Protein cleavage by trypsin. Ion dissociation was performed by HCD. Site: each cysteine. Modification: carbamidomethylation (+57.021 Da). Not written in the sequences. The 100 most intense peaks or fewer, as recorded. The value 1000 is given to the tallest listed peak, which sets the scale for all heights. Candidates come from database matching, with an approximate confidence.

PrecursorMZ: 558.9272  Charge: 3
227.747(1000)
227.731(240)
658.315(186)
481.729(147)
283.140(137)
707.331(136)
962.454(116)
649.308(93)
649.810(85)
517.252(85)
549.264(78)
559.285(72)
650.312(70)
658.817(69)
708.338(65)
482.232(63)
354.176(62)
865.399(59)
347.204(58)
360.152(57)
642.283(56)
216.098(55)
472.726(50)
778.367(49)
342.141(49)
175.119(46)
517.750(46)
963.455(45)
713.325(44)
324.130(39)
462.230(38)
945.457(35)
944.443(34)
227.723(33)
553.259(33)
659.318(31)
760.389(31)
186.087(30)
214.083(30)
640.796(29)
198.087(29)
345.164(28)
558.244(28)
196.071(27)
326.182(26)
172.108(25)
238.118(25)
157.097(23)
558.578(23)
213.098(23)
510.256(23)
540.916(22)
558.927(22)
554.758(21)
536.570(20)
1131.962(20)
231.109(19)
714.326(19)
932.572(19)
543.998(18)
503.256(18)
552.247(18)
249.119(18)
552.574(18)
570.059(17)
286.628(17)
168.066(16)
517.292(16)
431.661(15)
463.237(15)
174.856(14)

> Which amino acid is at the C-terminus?
R, that is, arginine.

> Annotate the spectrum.
mz,ion
175.119,y1
347.204,y3
462.230,y4
549.264,y5
707.331,y7
778.367,y8
865.399,y9
962.454,y10
481.729,y10^2
517.252,y11^2
658.315,y14^2
360.152,b4
642.283,b7
713.325,b8
345.164,y7-H2O^2
944.443,y10-H2O
472.726,y10-H2O^2
649.308,y14-H2O^2
214.083,b3-H2O
342.141,b4-H2O
553.259,parent-NH3^3
558.927,parent^3
186.087,GQ internal
198.087,SQ-H2O internal
216.098,SQ internal
283.140,QPG internal
354.176,PGQA internal
463.237,y4 isotope
482.232,y10^2 isotope
517.750,y11^2 isotope
649.810,y14-H2O^2 isotope
650.312,y14-H2O^2 2nd isotope
658.817,y14^2 isotope
659.318,y14^2 2nd isotope
708.338,y7 isotope
714.326,b8 isotope
963.455,y10 isotope

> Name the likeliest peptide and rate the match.
  GSSQPGQAPSAGTSDTAR | confident

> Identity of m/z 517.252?
m/z 517.252 is labelled y11^2, which refers to the last 11 residues (APSAGTSDTAR), charge 2+.

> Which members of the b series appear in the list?
b4, b7 and b8.